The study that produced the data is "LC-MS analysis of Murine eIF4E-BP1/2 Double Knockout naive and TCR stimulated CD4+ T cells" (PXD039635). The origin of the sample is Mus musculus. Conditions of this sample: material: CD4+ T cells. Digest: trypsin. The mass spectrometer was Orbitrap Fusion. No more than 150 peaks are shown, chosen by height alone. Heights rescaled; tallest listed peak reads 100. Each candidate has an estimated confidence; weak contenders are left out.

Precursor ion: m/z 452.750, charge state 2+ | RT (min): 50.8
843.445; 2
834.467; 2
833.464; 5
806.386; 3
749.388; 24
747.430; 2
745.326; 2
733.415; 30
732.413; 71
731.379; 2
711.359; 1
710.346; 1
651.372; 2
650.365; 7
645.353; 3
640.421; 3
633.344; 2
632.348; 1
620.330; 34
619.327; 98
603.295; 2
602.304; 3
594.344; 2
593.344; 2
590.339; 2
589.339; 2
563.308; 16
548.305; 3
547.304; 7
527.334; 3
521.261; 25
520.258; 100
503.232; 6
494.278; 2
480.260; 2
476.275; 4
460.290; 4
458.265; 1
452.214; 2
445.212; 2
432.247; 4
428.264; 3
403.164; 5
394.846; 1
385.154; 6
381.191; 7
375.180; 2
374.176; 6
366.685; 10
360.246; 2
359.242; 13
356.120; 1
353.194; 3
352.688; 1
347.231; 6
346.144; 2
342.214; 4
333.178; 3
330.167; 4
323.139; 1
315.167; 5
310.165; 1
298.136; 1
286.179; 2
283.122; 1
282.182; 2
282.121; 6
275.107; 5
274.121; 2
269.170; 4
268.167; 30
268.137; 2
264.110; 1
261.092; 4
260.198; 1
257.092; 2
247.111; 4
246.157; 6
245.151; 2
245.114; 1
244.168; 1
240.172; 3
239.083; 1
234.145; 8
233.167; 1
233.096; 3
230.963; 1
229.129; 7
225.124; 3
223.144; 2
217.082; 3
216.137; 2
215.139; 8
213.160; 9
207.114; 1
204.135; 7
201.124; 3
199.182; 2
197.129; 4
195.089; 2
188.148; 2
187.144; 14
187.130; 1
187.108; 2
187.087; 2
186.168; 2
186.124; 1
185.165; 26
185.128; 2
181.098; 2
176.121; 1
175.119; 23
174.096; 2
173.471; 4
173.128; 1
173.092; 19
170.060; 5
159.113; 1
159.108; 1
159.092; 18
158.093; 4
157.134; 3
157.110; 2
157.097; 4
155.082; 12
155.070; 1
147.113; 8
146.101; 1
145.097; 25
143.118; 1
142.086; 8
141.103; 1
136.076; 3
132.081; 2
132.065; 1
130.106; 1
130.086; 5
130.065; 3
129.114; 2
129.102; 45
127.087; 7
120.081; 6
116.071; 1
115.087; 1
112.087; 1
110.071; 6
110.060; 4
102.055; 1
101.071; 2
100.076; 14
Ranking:
1) ATLVC[+58.0055]LAR: 99%
PTMs: carboxymethylation on C5 | Molecular formula: C38H69N11O12S | Cleavages seen: 7 of 7 | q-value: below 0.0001 | Precursor neutral mass: 903.485 Da | Residues whose order the peaks leave open: none
Peaks accounted for: 112.087 Imm-R-NH3 | 129.114 Imm-R | 145.097 a2 | 146.101 a2 isotope | 155.082 b2-H2O | 157.110 y1-H2O | 157.134 int(LA-CO) | 158.093 y1-NH3 | 173.092 b2 | 174.096 b2 isotope | 175.119 y1 | 176.121 y1 isotope | 185.128 int(LA) | 185.165 int(LV-CO) | 186.168 int(LV-CO) isotope | 187.144 int(TL-CO) | 188.148 int(TL-CO) isotope | 197.129 int(TL-H2O) | 213.160 int(LV) | 215.139 int(TL) | 229.129 y2-NH3 | 233.096 int(VC[+58.0055]-CO) | 246.157 y2 | 247.111 int(C[+58.0055]L-CO) | 261.092 int(VC[+58.0055]) | 268.167 b3-H2O | 269.170 b3-H2O isotope | 275.107 int(C[+58.0055]L) | 286.179 b3 | 310.165 y5 2+ | 342.214 y3-NH3 | 346.144 int(C[+58.0055]LA) | 359.242 y3 | 360.246 y3 isotope | 374.176 int(LVC[+58.0055]) | 375.180 int(LVC[+58.0055]) isotope | 445.212 int(VC[+58.0055]LA) | 503.232 y4-NH3 | 520.258 y4 | 521.261 y4 isotope | 602.304 y5-NH3 | 619.327 y5 | 620.330 y5 isotope | 732.413 y6 | 733.415 y6 isotope | 833.464 y7 | 834.467 y7 isotope